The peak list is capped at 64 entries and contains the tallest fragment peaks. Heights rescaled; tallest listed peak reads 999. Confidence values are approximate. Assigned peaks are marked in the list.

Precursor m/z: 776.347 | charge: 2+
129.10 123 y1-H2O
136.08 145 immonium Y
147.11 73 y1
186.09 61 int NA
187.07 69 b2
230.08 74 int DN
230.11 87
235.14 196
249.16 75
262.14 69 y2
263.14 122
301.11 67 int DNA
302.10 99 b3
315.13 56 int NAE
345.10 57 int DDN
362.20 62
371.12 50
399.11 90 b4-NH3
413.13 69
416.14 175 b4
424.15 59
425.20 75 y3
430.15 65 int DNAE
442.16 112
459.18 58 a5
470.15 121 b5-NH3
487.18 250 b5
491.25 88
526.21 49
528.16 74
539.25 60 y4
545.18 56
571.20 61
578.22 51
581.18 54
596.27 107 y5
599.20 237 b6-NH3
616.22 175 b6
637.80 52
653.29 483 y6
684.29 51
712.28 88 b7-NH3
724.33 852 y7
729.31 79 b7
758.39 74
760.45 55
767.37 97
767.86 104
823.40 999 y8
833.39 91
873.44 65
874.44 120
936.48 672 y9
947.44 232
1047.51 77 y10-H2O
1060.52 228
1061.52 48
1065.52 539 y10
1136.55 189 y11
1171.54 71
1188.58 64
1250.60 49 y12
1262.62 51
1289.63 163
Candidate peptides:
#1 ADDNAEIVAGGNYDK (probable)
Matched intensity: 69%; Bond coverage: 13 of 14; Species: Cellulophaga lytica; Order not fixed by the main ion series: A1-D2

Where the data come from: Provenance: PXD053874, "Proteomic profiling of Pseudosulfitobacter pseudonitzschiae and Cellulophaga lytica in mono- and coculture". The study covers Cellulophaga lytica and Pseudosulfitobacter pseudonitzschiae. Sample details: material: cells from agar colonies; medium: RMAR agar (1.2% agar). Digestion protease: trypsin. The spectra come from Orbitrap Exploris 480, and fragmentation was by HCD.